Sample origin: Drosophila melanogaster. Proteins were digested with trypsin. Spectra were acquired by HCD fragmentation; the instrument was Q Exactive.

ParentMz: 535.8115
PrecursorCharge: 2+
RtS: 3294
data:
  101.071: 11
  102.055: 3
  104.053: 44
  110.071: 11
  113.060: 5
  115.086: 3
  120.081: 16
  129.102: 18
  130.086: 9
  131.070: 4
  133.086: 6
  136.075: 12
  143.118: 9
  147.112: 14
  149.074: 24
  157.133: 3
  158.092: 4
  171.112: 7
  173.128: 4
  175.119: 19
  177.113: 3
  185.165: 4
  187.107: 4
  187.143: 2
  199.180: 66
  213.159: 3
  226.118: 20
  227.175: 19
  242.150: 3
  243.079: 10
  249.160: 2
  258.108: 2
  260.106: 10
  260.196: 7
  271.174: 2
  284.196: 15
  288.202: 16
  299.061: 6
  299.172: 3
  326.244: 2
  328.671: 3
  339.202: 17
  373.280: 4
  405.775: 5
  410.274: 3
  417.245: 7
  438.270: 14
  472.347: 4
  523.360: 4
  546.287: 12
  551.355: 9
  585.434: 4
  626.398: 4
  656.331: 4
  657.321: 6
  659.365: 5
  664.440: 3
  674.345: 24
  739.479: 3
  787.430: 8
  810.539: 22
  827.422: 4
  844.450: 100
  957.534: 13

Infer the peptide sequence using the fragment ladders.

Precursor m/z 535.8115, charge 2+, neutral mass 1069.608 Da.

Here is the y series, read from the C-terminus and starting from water plus a proton (19.018):
y1 175.119: +156.101 = R
y2 288.202: +113.083 = L/I
y3 417.245: +129.043 = E
y4 546.287: +129.042 = E
y5 674.345: +128.058 = Q
y6 787.430: +113.085 = L/I
y7 844.450: +57.020 = G
y8 957.534: +113.084 = L/I
Step from the final y ion to the whole peptide (MH+): 113.08 = L/I

b series (read from the N-terminus; start 1.007, a proton):
b2 227.175: +226.168 = maybe L/I + L/I
b3 284.196: +57.021 = G

Result: LLGLQEEIR, 1069.613 Da (calculated). The ladders do not distinguish L from I.

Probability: 99%
Fragment ions:
y7 844.450
a2 199.180
y5 674.345
y1 175.119
b2 227.175
y2 288.202
b3 284.196
y8 957.534
y4 546.287
imm(Q) 101.071
int LG-CO 143.118
y6 787.430
y3 417.245
int LG 171.112
y5-NH3 657.321
y7-NH3 827.422
y5-H2O 656.331
y1-NH3 158.092
int LQ 242.150
int GLQ 299.172
imm(E) 102.055
y5-H2O 2+ 328.671
y2-NH3 271.174
int QE 258.108